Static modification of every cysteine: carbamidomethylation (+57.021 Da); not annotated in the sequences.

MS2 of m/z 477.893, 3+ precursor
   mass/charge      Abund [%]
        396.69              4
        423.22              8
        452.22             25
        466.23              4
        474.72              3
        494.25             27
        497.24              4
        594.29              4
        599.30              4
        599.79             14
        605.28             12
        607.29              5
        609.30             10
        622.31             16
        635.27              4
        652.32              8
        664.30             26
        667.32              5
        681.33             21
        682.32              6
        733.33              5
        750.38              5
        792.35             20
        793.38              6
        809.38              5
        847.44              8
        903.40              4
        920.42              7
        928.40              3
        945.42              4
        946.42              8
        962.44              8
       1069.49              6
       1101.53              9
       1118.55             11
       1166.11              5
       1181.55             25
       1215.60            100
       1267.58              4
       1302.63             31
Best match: ESPRPDQQAFEK - 0.99
Mods: none | Chemical formula: C61H94N18O22 | Monoisotopic mass: 1430.6790 Da | Matched intensity: 70% | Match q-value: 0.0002
Explained peaks:
- 423.22: y(3)
- 452.22: b(4)-18
- 466.23: int PRPD
- 494.25: y(4)
- 497.24: int RPDQ
- 594.29: int PRPDQ
- 599.30: y(10)-18(2+)
- 599.79: y(10)-17(2+)
- 605.28: y(5)-17
- 622.31: y(5)
- 664.30: b(6)-18
- 750.38: y(6)
- 792.35: b(7)-18
- 920.42: b(8)-18
- 945.42: y(8)-17
- 962.44: y(8)
- 1101.53: y(9)-17
- 1118.55: y(9)
- 1215.60: y(10)
- 1302.63: y(11)

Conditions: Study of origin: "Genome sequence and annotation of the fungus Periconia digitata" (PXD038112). Sample: Periconia digitata. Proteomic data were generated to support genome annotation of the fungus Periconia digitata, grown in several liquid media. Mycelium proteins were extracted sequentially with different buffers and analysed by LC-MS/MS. The sample: strain: Y3 (CNCM I-4278); material: mycelium. The enzyme used for digestion was trypsin. Acquisition instrument: timsTOF Pro.